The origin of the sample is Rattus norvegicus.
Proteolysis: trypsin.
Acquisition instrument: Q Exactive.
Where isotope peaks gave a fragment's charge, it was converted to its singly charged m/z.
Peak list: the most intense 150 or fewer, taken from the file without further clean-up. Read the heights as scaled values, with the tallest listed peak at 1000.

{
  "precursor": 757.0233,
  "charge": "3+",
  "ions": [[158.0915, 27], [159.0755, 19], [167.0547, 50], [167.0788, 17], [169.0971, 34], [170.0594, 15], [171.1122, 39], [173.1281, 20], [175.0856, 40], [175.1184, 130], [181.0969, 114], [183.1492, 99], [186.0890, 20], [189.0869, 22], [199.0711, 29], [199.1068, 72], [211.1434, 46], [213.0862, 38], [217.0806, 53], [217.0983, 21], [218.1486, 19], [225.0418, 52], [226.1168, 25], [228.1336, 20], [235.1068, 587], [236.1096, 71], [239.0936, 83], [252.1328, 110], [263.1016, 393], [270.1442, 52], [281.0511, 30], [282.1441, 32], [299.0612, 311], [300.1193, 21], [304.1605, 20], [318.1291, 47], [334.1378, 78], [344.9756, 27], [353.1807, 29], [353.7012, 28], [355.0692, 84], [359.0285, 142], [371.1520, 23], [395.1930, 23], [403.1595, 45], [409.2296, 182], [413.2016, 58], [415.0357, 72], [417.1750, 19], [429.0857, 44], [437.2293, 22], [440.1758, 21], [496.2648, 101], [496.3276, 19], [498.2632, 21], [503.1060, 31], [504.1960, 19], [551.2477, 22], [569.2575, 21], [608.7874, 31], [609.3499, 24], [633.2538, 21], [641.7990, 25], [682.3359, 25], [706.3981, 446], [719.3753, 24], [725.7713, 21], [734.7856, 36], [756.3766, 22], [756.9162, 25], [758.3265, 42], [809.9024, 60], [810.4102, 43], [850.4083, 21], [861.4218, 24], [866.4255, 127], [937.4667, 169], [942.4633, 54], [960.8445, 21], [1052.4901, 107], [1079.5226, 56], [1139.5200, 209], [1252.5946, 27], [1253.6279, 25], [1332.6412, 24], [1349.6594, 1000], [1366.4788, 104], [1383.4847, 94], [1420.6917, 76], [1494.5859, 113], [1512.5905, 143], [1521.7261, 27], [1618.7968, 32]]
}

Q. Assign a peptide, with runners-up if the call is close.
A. DFASETPTAPLSDAC[+57.0215]PLSPHR (99%)

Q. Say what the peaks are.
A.
175.12: y1
409.23: y3
496.26: y4
609.35: y5
706.40: y6
353.70: y6++
866.43: y7
937.47: y8
1052.49: y9
1139.52: y10
1252.59: y11
1349.66: y12
1420.69: y13
1521.73: y14
1618.80: y15
809.90: y15++
263.10: b2
334.14: b3
158.09: y1-NH3
1332.64: y12-NH3
403.16: b4-H2O
633.25: b6-H2O
235.11: a2
159.08: internal AS
169.10: internal AP
171.11: internal TP-CO
181.10: internal TP-H2O
183.15: internal PL-CO
189.09: internal SE-CO
199.07: internal SE-H2O
199.11: internal TP
211.14: internal PL
217.08: internal SE
252.13: internal PTA-H2O
270.14: internal PTA
300.12: internal SET-H2O
318.13: internal SET
413.20: internal PLSD
236.11: a2 13C
810.41: y15++ 13C